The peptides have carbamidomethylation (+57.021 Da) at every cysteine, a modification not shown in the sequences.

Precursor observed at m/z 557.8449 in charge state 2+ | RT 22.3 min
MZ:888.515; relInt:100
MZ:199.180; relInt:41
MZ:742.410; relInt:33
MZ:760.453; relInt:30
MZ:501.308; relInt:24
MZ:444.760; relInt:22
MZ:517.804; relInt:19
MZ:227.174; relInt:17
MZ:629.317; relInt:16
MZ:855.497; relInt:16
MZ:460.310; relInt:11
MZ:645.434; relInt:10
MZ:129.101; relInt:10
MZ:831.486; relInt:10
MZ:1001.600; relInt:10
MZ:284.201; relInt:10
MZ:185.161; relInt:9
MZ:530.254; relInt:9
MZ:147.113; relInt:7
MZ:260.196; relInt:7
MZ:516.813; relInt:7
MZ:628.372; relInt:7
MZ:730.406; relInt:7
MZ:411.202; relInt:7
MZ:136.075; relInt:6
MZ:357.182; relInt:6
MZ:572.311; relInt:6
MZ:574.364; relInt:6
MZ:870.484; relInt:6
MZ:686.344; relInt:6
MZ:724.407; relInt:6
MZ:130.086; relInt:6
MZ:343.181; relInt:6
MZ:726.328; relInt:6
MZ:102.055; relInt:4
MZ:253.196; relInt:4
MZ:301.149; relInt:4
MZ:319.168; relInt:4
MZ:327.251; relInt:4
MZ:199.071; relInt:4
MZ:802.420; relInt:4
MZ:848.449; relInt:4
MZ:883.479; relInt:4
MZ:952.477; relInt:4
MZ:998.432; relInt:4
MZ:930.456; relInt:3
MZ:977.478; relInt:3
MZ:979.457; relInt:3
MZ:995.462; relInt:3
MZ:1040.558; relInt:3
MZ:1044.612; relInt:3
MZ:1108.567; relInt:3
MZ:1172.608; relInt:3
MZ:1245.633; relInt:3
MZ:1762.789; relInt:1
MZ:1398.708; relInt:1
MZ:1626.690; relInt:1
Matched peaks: y1 +K (147.11), y2 +I (260.20), y4 +TV (460.31), y6 +GK (645.43), y7 +D (760.45), y8 +A (831.49), y9 +G (888.52), y9++ (444.76), y10 +L (1001.60), y10++ (501.31), b2 +LL (227.17), b3 +G (284.20), b9 (855.50), y1-H2O (129.10), y1-NH3 (130.09), a2 (199.18), internal DGK (301.15)
Putative peptide: LLGADGKTVIK, 0.99
Modified residues: none
Theoretical neutral mass: 1113.6758 Da
Measured neutral mass: 1113.675 Da
Order not shown by the fragments: G6-K7, T8-V9

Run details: The sample was obtained from Cyprinus carpio. Experimental condition: material: skin mucus; treatment: Ichthyophthirius multifiliis exposure by cohabitation; time: 9 days post-exposure; group: exposed 9 days. The digest was prepared with trypsin. Tandem mass spectra were obtained on TripleTOF 5600.